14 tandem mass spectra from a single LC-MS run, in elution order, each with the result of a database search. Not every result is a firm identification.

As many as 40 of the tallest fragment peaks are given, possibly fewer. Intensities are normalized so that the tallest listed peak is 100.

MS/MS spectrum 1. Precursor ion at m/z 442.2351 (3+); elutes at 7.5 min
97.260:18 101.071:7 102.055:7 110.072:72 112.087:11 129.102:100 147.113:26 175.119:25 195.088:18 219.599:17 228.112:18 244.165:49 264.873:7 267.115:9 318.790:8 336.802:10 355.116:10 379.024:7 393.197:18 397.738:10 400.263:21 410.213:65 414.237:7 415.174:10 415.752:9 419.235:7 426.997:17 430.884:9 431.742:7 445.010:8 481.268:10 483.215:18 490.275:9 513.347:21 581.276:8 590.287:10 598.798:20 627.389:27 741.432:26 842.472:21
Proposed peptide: KC[Carbamidomethyl]GHTNNLRPK
How sure: very high
Matched intensity: 61% | Backbone bonds with an ion: 9 of 10 | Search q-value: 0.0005
Peaks accounted for: {"147.113": "y1", "244.165": "y2", "400.263": "y3", "513.347": "y4", "627.389": "y5", "741.432": "y6", "842.472": "y7", "490.275": "y8^2+", "598.798": "y10^2+", "483.215": "b4", "129.102": "y1-H2O", "481.268": "y8-H2O^2+", "590.287": "y10-NH3^2+", "581.276": "b10-NH3^2+", "195.088": "int GH", "355.116": "int C[Carbamidomethyl]GH", "110.072": "immonium H", "112.087": "immonium R-NH3"}

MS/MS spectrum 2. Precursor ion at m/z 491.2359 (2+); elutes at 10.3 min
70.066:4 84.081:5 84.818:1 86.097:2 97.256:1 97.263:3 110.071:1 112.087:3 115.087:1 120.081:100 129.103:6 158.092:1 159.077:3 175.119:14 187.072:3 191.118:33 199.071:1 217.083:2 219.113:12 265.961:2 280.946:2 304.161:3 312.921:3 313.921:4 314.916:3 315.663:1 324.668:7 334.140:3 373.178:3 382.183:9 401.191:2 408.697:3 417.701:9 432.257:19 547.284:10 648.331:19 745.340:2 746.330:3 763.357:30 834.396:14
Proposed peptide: FADTDKER
How sure: very high
Matched intensity: 89% | Backbone bonds with an ion: 7 of 7 | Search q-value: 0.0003
Peaks accounted for: {"175.119": "y1", "304.161": "y2", "432.257": "y3", "547.284": "y4", "648.331": "y5", "324.668": "y5^2+", "763.357": "y6", "382.183": "y6^2+", "834.396": "y7", "417.701": "y7^2+", "219.113": "b2", "334.140": "b3", "158.092": "y1-NH3", "315.663": "y5-H2O^2+", "746.330": "y6-NH3", "373.178": "y6-H2O^2+", "408.697": "y7-H2O^2+", "191.118": "a2", "159.077": "int AD-CO", "187.072": "int AD", "199.071": "int DT-H2O", "217.083": "int DT", "84.081": "immonium K-NH3", "112.087": "immonium R-NH3", "120.081": "immonium F"}

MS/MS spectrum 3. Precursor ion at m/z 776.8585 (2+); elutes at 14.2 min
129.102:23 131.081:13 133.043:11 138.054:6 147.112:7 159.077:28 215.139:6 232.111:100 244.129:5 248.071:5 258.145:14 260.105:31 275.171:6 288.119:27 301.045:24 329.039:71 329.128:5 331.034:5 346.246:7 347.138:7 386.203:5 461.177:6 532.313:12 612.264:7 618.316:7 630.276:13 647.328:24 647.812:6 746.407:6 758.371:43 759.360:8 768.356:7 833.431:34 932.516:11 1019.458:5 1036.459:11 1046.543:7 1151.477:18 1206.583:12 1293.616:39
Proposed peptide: C[Carbamidomethyl]VSC[Carbamidomethyl]NVSVDKEQK
How sure: very high
Matched intensity: 55% | Backbone bonds with an ion: 10 of 12 | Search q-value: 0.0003
Peaks accounted for: {"147.112": "y1", "275.171": "y2", "532.313": "y4", "647.328": "y5", "746.407": "y6", "833.431": "y7", "932.516": "y8", "1046.543": "y9", "1206.583": "y10", "1293.616": "y11", "260.105": "b2", "347.138": "b3", "129.102": "y1-H2O", "258.145": "y2-NH3", "386.203": "y3-H2O", "329.128": "b3-H2O", "133.043": "a1", "232.111": "a2", "768.356": "precursor-NH3^2+", "244.129": "int DK", "248.071": "int SC[Carbamidomethyl]", "461.177": "int VSC[Carbamidomethyl]N"}

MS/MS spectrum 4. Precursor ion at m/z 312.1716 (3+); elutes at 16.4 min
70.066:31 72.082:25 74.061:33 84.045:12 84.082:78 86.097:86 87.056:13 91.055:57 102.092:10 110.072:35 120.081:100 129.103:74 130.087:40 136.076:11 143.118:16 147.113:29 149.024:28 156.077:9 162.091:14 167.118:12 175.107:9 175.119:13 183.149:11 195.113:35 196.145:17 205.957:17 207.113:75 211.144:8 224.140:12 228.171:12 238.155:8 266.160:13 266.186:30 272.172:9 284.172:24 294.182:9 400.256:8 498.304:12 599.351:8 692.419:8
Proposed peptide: SFTTTIHK
How sure: very high
Matched intensity: 58% | Backbone bonds with an ion: 4 of 7 | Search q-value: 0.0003
Peaks accounted for: {"147.113": "y1", "74.061": "y1^2+", "284.172": "y2", "498.304": "y4", "599.351": "y5", "129.103": "y1-H2O", "130.087": "y1-NH3", "266.160": "y2-H2O", "207.113": "a2", "84.082": "immonium K-NH3", "86.097": "immonium L/I", "110.072": "immonium H", "120.081": "immonium F"}

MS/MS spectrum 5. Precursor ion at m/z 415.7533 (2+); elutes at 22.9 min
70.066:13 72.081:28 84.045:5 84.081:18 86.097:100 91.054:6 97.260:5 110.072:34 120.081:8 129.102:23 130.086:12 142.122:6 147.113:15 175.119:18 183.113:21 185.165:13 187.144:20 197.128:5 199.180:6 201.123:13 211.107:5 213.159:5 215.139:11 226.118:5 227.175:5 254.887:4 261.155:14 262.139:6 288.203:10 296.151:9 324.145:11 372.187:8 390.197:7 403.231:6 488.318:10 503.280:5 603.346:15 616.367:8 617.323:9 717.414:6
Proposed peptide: LTLDQLK
How sure: very low
Could also be: ITELLNK, very low; ITLQDLK, very low
Peaks accounted for (best match): {"147.113": "y1", "503.280": "y4", "616.367": "y5", "717.414": "y6", "215.139": "b2", "129.102": "y1-H2O", "130.086": "y1-NH3", "197.128": "b2-H2O", "187.144": "a2", "84.045": "immonium Q-NH3", "84.081": "immonium K-NH3", "86.097": "immonium L/I"}

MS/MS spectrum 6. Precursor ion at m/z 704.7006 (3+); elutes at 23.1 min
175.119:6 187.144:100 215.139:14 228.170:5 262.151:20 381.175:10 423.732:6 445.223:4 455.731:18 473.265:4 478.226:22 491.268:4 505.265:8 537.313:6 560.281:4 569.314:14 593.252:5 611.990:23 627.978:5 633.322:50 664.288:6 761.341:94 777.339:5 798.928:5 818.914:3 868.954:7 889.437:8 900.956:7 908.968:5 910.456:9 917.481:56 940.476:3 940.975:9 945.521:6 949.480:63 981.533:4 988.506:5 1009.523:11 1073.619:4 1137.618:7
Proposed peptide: TLPGM[Oxidation]NRPIQVKPADSESR
How sure: very high
Matched intensity: 77% | Backbone bonds with an ion: 11 of 18 | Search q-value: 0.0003
Peaks accounted for: {"175.119": "y1", "262.151": "y2", "478.226": "y4", "593.252": "y5", "664.288": "y6", "761.341": "y7", "381.175": "y7^2+", "889.437": "y8", "445.223": "y8^2+", "988.506": "y9", "798.928": "y14^2+", "900.956": "y16^2+", "949.480": "y17^2+", "633.322": "y17^3+", "215.139": "b2", "868.954": "y16-CH4SO^2+", "917.481": "y17-CH4SO^2+", "940.476": "y17-H2O^2+", "940.975": "y17-NH3^2+", "187.144": "a2", "228.170": "int VK"}

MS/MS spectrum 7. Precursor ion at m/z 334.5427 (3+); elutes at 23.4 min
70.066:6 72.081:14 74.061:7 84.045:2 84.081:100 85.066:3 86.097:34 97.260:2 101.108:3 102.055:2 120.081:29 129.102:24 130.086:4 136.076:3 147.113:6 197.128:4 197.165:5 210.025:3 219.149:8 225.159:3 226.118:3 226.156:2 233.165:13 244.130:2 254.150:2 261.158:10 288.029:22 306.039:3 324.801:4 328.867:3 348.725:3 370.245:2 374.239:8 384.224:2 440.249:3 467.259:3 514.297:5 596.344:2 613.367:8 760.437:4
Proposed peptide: KIKQSVGNK
How sure: high
Matched intensity: 60% | Backbone bonds with an ion: 3 of 8 | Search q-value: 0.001
Peaks accounted for: {"147.113": "y1", "74.061": "y1^2+", "261.158": "y2", "760.437": "y7", "254.150": "y7^3+", "129.102": "y1-H2O", "130.086": "y1-NH3", "244.130": "y2-NH3", "225.159": "b2-NH3", "101.108": "a1", "328.867": "precursor-NH3^3+", "370.245": "int IKQ", "72.081": "immonium V", "84.045": "immonium Q-NH3", "84.081": "immonium K-NH3", "86.097": "immonium L/I"}

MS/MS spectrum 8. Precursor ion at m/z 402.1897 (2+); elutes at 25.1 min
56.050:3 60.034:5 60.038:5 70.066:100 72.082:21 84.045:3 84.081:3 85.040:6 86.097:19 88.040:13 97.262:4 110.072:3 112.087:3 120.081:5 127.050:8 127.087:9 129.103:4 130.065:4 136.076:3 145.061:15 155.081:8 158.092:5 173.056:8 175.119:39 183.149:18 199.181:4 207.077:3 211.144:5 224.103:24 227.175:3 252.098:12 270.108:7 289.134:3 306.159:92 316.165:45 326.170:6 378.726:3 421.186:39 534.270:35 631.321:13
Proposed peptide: DGPLDMR
How sure: very high
Matched intensity: 81% | Backbone bonds with an ion: 5 of 6 | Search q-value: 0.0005
Peaks accounted for: {"175.119": "y1", "306.159": "y2", "421.186": "y3", "534.270": "y4", "631.321": "y5", "316.165": "y5^2+", "173.056": "b2", "270.108": "b3", "158.092": "y1-NH3", "289.134": "y2-NH3", "252.098": "b3-H2O", "88.040": "a1", "145.061": "a2", "127.087": "int GP-CO", "155.081": "int GP", "183.149": "int PL-CO", "211.144": "int PL", "326.170": "int PLD", "70.066": "immonium P", "86.097": "immonium L/I", "112.087": "immonium R-NH3"}

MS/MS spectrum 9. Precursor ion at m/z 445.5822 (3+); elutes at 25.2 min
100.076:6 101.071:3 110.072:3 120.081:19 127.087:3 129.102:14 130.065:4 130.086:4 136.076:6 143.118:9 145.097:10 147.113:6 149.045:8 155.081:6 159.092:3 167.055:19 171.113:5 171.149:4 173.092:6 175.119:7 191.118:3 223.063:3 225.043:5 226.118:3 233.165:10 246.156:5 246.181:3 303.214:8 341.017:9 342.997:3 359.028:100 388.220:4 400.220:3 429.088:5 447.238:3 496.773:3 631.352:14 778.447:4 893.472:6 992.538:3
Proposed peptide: ATAVVDGAFKEVK
How sure: very high
Matched intensity: 27% | Backbone bonds with an ion: 6 of 12 | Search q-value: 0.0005
Peaks accounted for: {"147.113": "y1", "246.181": "y2", "778.447": "y7", "893.472": "y8", "447.238": "y8^2+", "992.538": "y9", "496.773": "y9^2+", "388.220": "y11^3+", "173.092": "b2", "129.102": "y1-H2O", "130.086": "y1-NH3", "155.081": "b2-H2O", "226.118": "b3-H2O", "145.097": "a2", "120.081": "immonium F"}

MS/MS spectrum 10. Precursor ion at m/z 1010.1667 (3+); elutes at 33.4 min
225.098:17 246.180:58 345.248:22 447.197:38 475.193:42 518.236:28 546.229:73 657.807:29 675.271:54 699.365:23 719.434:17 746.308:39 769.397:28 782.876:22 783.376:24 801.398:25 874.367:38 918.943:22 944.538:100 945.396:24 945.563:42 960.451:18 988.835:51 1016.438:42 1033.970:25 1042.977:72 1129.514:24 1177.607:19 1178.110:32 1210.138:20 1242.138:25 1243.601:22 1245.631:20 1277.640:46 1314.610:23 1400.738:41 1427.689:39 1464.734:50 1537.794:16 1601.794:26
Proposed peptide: YSSHAEAQAAINALHGSQTM[Oxidation]PGASSSLVVK
How sure: very high
Matched intensity: 89% | Backbone bonds with an ion: 15 of 29 | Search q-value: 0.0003
Peaks accounted for: {"246.180": "y2", "345.248": "y3", "719.434": "y7", "944.538": "y10", "1464.734": "y15", "1601.794": "y16", "801.398": "y16^2+", "1177.607": "y24^2+", "1242.138": "y25^2+", "1277.640": "y26^2+", "475.193": "b4", "546.229": "b5", "675.271": "b6", "746.308": "b7", "874.367": "b8", "945.396": "b9", "1016.438": "b10", "1129.514": "b11", "1314.610": "b13", "657.807": "b13^2+", "1427.689": "b14", "782.876": "b15^2+", "1042.977": "b20^2+", "1400.738": "y15-CH4SO", "1537.794": "y16-CH4SO", "769.397": "y16-CH4SO^2+", "960.451": "b19-H2O^2+", "1033.970": "b20-H2O^2+", "447.197": "a4", "518.236": "a5", "988.835": "precursor-CH4SO^3+", "225.098": "int SH", "783.376": "b15^2+ iso1", "1178.110": "y24^2+ iso1"}

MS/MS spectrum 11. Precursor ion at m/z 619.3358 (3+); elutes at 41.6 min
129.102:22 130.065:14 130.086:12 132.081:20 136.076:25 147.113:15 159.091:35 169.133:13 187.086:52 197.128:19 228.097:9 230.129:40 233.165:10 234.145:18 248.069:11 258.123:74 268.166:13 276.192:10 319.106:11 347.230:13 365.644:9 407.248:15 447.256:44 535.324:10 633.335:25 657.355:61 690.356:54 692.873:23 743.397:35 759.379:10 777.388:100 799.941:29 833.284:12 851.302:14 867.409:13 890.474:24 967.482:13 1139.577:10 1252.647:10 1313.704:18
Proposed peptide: AWITAPVALREGEDLSK
How sure: high
Matched intensity: 42% | Backbone bonds with an ion: 7 of 16 | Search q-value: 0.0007
Peaks accounted for: {"147.113": "y1", "234.145": "y2", "347.230": "y3", "1313.704": "y12", "657.355": "y12^2+", "692.873": "y13^2+", "743.397": "y14^2+", "799.941": "y15^2+", "258.123": "b2", "129.102": "y1-H2O", "130.086": "y1-NH3", "230.129": "a2", "268.166": "int APV", "159.091": "immonium W"}

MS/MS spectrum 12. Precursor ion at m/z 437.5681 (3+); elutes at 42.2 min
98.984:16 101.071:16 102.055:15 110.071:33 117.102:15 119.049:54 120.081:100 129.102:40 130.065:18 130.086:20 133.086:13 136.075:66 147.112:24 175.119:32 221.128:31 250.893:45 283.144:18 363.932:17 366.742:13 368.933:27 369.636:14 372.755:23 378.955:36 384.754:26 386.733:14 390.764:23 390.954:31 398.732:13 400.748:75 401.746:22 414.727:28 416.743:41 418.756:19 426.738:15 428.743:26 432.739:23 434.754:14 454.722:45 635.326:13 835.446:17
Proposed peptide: VQTFSIHFGFK
How sure: high
Matched intensity: 23% | Backbone bonds with an ion: 3 of 10 | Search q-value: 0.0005
Peaks accounted for: {"147.112": "y1", "635.326": "y5", "835.446": "y7", "129.102": "y1-H2O", "130.086": "y1-NH3", "101.071": "immonium Q", "110.071": "immonium H", "120.081": "immonium F"}

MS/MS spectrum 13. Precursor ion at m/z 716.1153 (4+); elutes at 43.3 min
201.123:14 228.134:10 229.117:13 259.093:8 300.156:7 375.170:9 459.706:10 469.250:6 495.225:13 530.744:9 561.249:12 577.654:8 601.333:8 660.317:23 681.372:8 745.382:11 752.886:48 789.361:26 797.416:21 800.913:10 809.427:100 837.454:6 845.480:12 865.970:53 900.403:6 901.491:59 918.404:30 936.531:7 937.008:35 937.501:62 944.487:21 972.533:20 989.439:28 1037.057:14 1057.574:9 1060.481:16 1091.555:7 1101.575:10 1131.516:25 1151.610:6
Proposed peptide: KSESEVEEAAAIIAQRPDNPREFFK
How sure: high
Matched intensity: 83% | Backbone bonds with an ion: 10 of 24 | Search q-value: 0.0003
Peaks accounted for: {"937.501": "y7", "469.250": "y7^2+", "752.886": "y12^2+", "809.427": "y13^2+", "865.970": "y14^2+", "577.654": "y14^3+", "901.491": "y15^2+", "601.333": "y15^3+", "937.008": "y16^2+", "972.533": "y17^2+", "1037.057": "y18^2+", "1101.575": "y19^2+", "561.249": "b5", "660.317": "b6", "789.361": "b7", "918.404": "b8", "459.706": "b8^2+", "989.439": "b9", "495.225": "b9^2+", "1060.481": "b10", "530.744": "b10^2+", "1131.516": "b11", "800.913": "y13-NH3^2+", "900.403": "b8-H2O", "201.123": "int EV-CO", "229.117": "int EV", "259.093": "int EE"}

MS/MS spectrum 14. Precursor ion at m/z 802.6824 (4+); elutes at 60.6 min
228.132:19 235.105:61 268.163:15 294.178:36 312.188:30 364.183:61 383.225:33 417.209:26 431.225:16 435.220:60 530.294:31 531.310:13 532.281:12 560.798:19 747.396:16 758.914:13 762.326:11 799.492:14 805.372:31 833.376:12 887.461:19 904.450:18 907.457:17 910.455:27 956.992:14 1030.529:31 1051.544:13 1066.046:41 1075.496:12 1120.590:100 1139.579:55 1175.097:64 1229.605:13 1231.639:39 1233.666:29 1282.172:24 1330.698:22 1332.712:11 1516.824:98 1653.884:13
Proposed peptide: TVYALPTIAFAFVC[Carbamidomethyl]HPSVLPIYSELKDR
How sure: very high
Matched intensity: 82% | Backbone bonds with an ion: 17 of 27 | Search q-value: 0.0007
Peaks accounted for: {"747.396": "y6", "910.455": "y7", "1120.590": "y9", "560.798": "y9^2+", "1233.666": "y10", "1516.824": "y13", "758.914": "y13^2+", "1653.884": "y14", "907.457": "y15^2+", "956.992": "y16^2+", "1030.529": "y17^2+", "1066.046": "y18^2+", "1139.579": "y19^2+", "1175.097": "y20^2+", "1231.639": "y21^2+", "1282.172": "y22^2+", "1330.698": "y23^2+", "887.461": "y23^3+", "364.183": "b3", "435.220": "b4", "417.209": "b4-H2O", "530.294": "b5-H2O", "235.105": "int YA", "294.178": "int LPT-H2O", "312.188": "int LPT", "383.225": "int ALPT"}

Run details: The sample material stems from Homo sapiens. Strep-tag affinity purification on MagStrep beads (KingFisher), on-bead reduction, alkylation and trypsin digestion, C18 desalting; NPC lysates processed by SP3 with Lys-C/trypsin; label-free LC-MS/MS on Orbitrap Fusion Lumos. Sample details: method: Orbitrap Fusion Lumos, label-free. Protease used: trypsin. The experiment used HCD for fragmentation.